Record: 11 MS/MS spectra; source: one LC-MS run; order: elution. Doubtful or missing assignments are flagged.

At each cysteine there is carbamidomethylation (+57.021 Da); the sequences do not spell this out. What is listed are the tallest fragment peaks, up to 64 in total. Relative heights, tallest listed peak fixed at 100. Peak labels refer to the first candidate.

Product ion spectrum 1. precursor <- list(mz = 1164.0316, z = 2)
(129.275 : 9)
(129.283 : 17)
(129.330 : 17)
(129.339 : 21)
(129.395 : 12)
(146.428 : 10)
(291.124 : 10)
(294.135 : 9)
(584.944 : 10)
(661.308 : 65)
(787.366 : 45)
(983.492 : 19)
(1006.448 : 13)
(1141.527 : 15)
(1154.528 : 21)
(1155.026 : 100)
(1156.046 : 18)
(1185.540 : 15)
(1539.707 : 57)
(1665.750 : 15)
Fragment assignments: 1155.026 = p-NH3^2; 661.308 = y6; 1539.707 = y14; 787.366 = b7; 1154.528 = p-H2O^2; 983.492 = b9; 1141.527 = y10; 1185.540 = b11; 1665.750 = b15; 1006.448 = y18^2
Interpretation: GKESQEQPVSDSHQQPNESSK picked at isotope +1 (confidence 0.90)
Mods: none | Share of listed intensity explained: 73% | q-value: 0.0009 | Source protein: SPARC-like protein 1 (Sparcl1, P70663) | Precursor neutral mass: 2326.049 Da (M+1 peak) | Residues the ladder does not order: G1-E3, S4-Q7, P8-V9, S10-D11, S12-Q15, P16-K21

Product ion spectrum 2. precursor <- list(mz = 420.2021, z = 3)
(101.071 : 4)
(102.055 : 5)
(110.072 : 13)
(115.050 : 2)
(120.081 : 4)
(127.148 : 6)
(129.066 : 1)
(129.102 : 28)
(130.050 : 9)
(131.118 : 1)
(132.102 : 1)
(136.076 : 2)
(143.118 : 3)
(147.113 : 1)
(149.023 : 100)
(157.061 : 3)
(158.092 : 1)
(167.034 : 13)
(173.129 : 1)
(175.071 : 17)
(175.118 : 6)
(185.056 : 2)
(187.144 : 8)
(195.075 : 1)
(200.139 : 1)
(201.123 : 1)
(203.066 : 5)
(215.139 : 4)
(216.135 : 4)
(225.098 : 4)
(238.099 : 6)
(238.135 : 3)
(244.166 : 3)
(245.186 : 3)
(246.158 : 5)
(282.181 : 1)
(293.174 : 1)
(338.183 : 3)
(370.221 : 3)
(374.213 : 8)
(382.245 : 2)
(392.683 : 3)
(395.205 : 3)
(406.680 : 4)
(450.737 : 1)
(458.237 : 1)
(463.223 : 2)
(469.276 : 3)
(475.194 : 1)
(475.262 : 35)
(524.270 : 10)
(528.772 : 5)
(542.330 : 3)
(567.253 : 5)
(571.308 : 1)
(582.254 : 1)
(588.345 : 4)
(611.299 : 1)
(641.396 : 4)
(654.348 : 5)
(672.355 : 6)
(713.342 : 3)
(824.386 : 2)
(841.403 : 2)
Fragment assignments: 175.071 = a2; 110.072 = H immonium; 102.055 = E immonium; 203.066 = b2; 528.772 = y9^2; 101.071 = Q immonium; 469.276 = y4; 245.186 = y2; 713.342 = y6; 824.386 = y7-NH3; 382.245 = y3; 185.056 = b2-H2O; 841.403 = y7; 132.102 = y1
Interpretation: DSSKQDESHLL (confidence 0.95)
Mods: none | Share of listed intensity explained: 18% | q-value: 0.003 | Source protein: Proenkephalin-A (Penk, P22005) | Precursor neutral mass: 1257.584 Da | Residues the ladder does not order: D1-S2, S3-K4, D6-E7

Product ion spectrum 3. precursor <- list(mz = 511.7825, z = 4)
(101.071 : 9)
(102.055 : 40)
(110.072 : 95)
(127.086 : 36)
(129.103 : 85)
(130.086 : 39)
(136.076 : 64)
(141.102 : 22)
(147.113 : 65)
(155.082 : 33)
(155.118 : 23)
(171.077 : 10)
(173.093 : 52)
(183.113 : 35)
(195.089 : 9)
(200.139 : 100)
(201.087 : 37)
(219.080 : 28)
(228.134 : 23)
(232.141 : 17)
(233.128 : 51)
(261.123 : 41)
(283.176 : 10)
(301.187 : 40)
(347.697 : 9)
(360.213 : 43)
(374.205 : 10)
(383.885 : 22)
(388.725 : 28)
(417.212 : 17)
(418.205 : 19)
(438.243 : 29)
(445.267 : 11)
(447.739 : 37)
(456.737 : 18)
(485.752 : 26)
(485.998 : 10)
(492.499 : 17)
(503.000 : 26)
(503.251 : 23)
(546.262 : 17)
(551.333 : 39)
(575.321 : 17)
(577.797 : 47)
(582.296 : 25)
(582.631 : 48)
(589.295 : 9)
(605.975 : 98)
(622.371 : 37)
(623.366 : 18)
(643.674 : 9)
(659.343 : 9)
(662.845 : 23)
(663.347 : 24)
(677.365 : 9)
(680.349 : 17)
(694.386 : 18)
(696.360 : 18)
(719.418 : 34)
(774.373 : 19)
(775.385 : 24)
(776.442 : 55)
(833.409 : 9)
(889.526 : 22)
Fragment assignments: 110.072 = H immonium; 129.103 = y1-H2O; 147.113 = y1; 136.076 = Y immonium; 776.442 = y8; 173.093 = a2; 233.128 = b5-H2O^2; 577.797 = b11^2; 360.213 = y7^2; 261.123 = int PY; 102.055 = E immonium; 301.187 = y3; 130.086 = y1-NH3; 551.333 = y5; 201.087 = b2; 622.371 = y6; 447.739 = b9^2; 127.086 = int GP-CO; 719.418 = y7; 155.082 = int GP; 438.243 = y4; 388.725 = y8^2; 663.347 = b13^2 M+1; 662.845 = b13^2; 889.526 = y9; 383.885 = y11^3; 575.321 = y11^2; 445.267 = y9^2; 283.176 = y3-H2O; 374.205 = int PYL; 659.343 = y13-H2O^2; 195.089 = int HG
Interpretation: AEGPKKPADPYLGPALHGPK picked at isotope +1 (confidence 0.99)
Mods: none | Share of listed intensity explained: 61% | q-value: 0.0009 | Source protein: Proline-rich transmembrane protein 3 (Prrt3, Q6PE13) | Precursor neutral mass: 2043.101 Da (M+1 peak) | Residues the ladder does not order: A1-E2, G3-D9, P10-Y11, G18-P19

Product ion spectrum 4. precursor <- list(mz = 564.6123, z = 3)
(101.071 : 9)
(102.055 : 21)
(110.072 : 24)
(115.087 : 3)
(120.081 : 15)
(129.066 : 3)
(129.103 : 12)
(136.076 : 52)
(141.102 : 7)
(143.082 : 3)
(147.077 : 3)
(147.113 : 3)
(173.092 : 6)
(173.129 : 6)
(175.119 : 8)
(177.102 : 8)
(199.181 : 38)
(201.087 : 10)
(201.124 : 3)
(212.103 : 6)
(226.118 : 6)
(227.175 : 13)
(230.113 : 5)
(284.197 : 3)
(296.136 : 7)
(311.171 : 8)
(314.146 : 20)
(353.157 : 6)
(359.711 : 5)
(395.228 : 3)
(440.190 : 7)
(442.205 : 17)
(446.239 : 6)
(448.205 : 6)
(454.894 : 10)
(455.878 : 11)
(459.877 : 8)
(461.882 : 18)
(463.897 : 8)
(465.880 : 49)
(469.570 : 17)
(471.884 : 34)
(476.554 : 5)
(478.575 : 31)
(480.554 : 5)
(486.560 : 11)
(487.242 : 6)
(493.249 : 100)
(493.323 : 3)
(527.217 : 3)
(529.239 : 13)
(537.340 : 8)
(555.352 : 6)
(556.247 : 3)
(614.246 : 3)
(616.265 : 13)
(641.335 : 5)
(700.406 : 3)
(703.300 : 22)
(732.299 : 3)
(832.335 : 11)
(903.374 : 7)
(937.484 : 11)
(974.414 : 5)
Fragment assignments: 136.076 = Y immonium; 199.181 = a2; 110.072 = H immonium; 703.300 = y8; 102.055 = E immonium; 314.146 = y3; 442.205 = y5; 227.175 = b2; 616.265 = y7; 529.239 = y6; 832.335 = y9; 537.340 = b6-H2O; 903.374 = y10; 296.136 = y3-H2O; 555.352 = b6; 212.103 = int GAT-H2O; 353.157 = int SGAH; 230.113 = int GAT; 974.414 = y11; 700.406 = b7-H2O; 284.197 = b3
Interpretation: LLGATVYAAESSSGAHSA (confidence 0.99)
Mods: none | Share of listed intensity explained: 38% | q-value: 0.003 | Source protein: Lymphocyte activation gene 3 protein (Lag3, Q61790) | Precursor neutral mass: 1690.815 Da | Residues the ladder does not order: A4-V6, G14-A15, H16-A18

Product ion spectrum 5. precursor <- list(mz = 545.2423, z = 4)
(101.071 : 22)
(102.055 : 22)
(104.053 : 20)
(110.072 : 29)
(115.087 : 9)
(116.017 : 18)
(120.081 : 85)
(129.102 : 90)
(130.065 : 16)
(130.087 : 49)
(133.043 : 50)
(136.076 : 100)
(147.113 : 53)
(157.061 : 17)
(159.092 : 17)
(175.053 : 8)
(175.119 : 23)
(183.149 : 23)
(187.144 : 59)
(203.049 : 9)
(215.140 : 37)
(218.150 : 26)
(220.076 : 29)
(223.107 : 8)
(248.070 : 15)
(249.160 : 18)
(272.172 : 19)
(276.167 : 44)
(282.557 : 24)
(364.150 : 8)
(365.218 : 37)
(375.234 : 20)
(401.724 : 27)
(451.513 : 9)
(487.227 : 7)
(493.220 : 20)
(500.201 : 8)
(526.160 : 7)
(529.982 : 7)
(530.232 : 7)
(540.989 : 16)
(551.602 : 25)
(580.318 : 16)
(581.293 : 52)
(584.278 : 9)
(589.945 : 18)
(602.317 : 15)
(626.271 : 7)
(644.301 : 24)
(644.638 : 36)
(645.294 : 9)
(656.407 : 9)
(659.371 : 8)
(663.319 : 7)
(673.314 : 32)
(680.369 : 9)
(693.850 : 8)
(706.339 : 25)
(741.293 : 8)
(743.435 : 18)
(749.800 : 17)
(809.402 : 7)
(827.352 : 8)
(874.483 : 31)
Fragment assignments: no assignments
Interpretation: unknown
Precursor neutral mass: 2176.940 Da

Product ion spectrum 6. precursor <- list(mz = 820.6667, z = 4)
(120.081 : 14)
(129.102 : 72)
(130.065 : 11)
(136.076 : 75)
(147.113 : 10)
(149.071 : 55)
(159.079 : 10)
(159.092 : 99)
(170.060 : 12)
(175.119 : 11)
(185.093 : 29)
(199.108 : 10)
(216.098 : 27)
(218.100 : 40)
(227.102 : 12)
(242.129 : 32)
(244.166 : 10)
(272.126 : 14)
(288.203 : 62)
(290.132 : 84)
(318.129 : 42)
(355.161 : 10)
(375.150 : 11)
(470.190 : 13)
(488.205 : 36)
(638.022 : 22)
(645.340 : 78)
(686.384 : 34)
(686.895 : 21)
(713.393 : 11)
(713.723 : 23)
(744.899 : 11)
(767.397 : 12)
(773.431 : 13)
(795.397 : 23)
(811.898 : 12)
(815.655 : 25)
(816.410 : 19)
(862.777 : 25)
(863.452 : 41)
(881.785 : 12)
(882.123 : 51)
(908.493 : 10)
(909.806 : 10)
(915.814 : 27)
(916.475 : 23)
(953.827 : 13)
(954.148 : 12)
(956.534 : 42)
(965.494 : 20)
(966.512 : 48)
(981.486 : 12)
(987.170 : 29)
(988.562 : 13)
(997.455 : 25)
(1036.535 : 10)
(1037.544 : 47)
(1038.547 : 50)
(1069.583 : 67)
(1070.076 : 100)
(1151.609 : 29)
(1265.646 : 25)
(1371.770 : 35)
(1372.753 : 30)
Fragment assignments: 1070.076 = y19^2 M+1; 159.092 = W immonium; 290.132 = a2; 645.340 = y5; 136.076 = Y immonium; 1069.583 = y19^2; 288.203 = y2; 882.123 = y24^3 M+1; 956.534 = y17^2; 318.129 = b2; 1371.770 = y12; 686.384 = y12^2; 987.170 = y27^3; 185.093 = int PS; 216.098 = int TN; 862.777 = y23^3; 815.655 = p-NH3^4; 713.723 = y19^3 M+1; 638.022 = y17^3; 773.431 = y6; 227.102 = int PE; 954.148 = b26^3; 881.785 = y24^3; 175.119 = y1; 713.393 = y19^3; 199.108 = int PT
Interpretation: WMTNTGPTSYPEPSKLDPTSVTLKPMEIR picked at isotope +3 (confidence 0.85); alternatively something else (confidence 0.15)
Mods: none | Share of listed intensity explained: 54% | Source protein: Lysosomal alpha-mannosidase (Man2b1, O09159) | Precursor neutral mass: 3278.638 Da (M+3 peak) | Residues the ladder does not order: W1-M2, T3-T5, P7-Y10, P11-E12, P13-D17, P18-L23, P25-M26

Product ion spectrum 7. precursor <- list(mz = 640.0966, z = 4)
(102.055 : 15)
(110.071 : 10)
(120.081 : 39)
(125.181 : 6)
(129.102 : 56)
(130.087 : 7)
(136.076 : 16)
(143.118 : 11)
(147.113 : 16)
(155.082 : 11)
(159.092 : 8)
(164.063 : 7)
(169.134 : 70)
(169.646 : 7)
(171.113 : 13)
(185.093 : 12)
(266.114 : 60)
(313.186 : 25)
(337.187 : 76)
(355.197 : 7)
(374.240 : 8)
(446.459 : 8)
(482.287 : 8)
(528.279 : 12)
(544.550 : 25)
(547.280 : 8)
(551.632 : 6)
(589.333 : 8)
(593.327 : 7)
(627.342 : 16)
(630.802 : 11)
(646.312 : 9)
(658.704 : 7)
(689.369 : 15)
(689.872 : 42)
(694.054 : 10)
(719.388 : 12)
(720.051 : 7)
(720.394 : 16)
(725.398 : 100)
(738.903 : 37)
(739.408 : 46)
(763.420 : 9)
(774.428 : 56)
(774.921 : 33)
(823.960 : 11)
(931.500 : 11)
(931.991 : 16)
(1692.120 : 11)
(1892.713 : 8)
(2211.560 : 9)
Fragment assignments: 725.398 = y21^3; 266.114 = b3-H2O; 774.428 = y15^2; 129.102 = y1-H2O; 739.408 = y14^2 M+1; 689.872 = y13^2 M+1; 120.081 = F immonium; 738.903 = y14^2; 313.186 = int PSK; 147.113 = y1; 627.342 = int PSKTNV; 102.055 = a1; 689.369 = y13^2; 528.279 = int PSKTN; 823.960 = y16^2; 931.500 = y18^2; 374.240 = y4; 589.333 = y11^2; 130.087 = y1-NH3; 593.327 = y23^4
Interpretation: EGPVPSKTNVAVAENTAKEFLGGLK picked at isotope +1 (confidence 0.65); alternatively EGPVPSKTN(deam)VAVAENTAKEFLGGLK (confidence 0.20)
The extra dalton could be deamidation or an isotope peak.
Source protein: Augurin (Ecrg4, Q99LS0) | Precursor neutral mass: 2556.357 Da (M+1 peak)

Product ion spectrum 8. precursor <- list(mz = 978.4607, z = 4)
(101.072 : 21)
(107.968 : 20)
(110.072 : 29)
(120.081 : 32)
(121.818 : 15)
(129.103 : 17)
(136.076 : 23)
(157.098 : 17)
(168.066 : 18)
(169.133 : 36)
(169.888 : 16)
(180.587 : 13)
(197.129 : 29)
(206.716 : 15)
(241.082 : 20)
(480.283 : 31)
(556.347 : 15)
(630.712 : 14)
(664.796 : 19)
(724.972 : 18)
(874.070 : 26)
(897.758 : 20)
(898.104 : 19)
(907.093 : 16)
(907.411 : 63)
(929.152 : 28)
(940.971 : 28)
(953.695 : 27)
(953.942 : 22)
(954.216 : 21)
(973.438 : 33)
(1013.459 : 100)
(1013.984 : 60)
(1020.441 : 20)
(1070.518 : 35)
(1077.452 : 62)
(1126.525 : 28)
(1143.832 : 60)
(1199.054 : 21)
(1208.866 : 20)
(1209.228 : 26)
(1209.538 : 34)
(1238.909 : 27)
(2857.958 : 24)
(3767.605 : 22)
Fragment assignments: 1013.459 = b10; 1077.452 = y10; 1143.832 = y30^3; 1013.984 = y18^2; 169.133 = a2; 1070.518 = y19^2; 973.438 = p-H2O^4; 480.283 = b5; 197.129 = b2; 110.072 = H immonium; 1126.525 = b11; 1209.228 = y32^3; 101.072 = Q immonium; 1199.054 = y21^2; 1020.441 = y9; 907.093 = b24^3
Interpretation: VPSPVSSEDDLQEEEQLEQ(deam)AIKEHLGPGSSQEMER picked at isotope +2 (confidence 0.85); alternatively something else (confidence 0.15)
Mods: deamidation on Q19 | Share of listed intensity explained: 48% | Source protein: Secretogranin-2 (Scg2, Q03517) | Precursor neutral mass: 3909.814 Da (M+2 peak) | Residues the ladder does not order: V1-P2, P4-V5, S6-D10, Q12-E14, E15-Q16, E18-H24, P27-R35

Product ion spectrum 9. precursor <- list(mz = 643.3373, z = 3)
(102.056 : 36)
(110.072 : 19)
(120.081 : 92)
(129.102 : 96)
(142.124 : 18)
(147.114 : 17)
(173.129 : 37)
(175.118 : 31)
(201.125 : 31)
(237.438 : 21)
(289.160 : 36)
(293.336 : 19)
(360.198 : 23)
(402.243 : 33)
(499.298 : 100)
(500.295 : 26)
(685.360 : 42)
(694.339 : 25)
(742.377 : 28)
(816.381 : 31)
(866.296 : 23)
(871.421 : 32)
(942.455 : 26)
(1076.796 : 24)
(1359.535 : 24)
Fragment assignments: 685.360 = y7; 102.056 = E immonium; 289.160 = y3; 871.421 = y9; 175.118 = y1; 742.377 = y8; 942.455 = y10; 360.198 = y4
Interpretation: MTGNLELLLAEGPDLAGGR picked at isotope +1 (confidence 0.90)
Mods: none | Share of listed intensity explained: 29% | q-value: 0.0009 | Source protein: Meteorin (Metrn, Q8C1Q4) | Precursor neutral mass: 1926.990 Da (M+1 peak) | Residues the ladder does not order: M1-L9, P13-L15

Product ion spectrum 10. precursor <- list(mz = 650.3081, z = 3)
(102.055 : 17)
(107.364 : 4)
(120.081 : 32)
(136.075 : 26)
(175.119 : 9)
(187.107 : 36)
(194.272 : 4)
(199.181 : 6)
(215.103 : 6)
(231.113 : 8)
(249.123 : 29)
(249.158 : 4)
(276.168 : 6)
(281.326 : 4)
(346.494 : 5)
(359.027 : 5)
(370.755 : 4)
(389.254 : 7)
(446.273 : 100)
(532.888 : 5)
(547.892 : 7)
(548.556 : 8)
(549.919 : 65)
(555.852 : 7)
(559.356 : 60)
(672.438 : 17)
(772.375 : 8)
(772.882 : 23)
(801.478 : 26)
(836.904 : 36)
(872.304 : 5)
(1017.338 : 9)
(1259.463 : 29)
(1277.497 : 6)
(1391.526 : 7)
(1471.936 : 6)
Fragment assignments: 446.273 = y4; 559.356 = y5; 836.904 = y14^2; 120.081 = F immonium; 1259.463 = b10-H2O; 249.123 = a2; 136.075 = Y immonium; 801.478 = y7; 672.438 = y6; 102.055 = a1; 1017.338 = b8-H2O; 175.119 = y1; 772.375 = y13^2; 389.254 = y3; 276.168 = y2; 1277.497 = b10; 872.304 = b7
Interpretation: EFEGEEEYLEILGITR, carrying a sodium ion in place of a proton (+21.982 Da) at an undetermined site (confidence 0.90)
Source protein: Limbic system-associated membrane protein (Lsamp, Q8BLK3) | Precursor neutral mass: 1947.902 Da

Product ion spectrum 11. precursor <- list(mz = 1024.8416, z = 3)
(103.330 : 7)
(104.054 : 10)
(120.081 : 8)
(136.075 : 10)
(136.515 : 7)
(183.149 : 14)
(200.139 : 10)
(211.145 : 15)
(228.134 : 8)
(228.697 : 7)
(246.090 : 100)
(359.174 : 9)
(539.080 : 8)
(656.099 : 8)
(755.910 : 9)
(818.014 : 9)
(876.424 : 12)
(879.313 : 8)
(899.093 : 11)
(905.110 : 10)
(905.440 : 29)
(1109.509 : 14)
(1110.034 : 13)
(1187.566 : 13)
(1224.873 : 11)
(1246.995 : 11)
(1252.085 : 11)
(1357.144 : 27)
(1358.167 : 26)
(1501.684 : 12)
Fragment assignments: 246.090 = b2; 905.440 = y15-H2O^2; 1357.144 = y24^2; 211.145 = int LP; 183.149 = int LP-CO; 1109.509 = y19^2; 1187.566 = y21^2; 876.424 = y7; 1252.085 = y22^2; 905.110 = y24^3; 104.054 = M immonium; 136.075 = Y immonium; 200.139 = int NL-CO; 359.174 = b3; 120.081 = F immonium; 228.134 = int NL
Interpretation: MNLPLEGVSTDSTLLFNTYVHFQGTMR picked at isotope +1 (confidence 0.60); alternatively something else (confidence 0.40)
Precursor neutral mass: 3071.503 Da (M+1 peak)

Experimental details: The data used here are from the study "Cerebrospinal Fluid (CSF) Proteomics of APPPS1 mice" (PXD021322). Sampled organism(s): Mus musculus. The study explores proteome changes in the cerebrospinal fluid of APPPS1 transgenic mice, a model of β-amyloidosis, across age and disease. The aim is to relate cerebrospinal fluid protein changes to disease-state microglia signatures. Sample details: material: cerebrospinal fluid; time: adult. Enzyme: trypsin. Instrument: Q Exactive; fragmentation: HCD.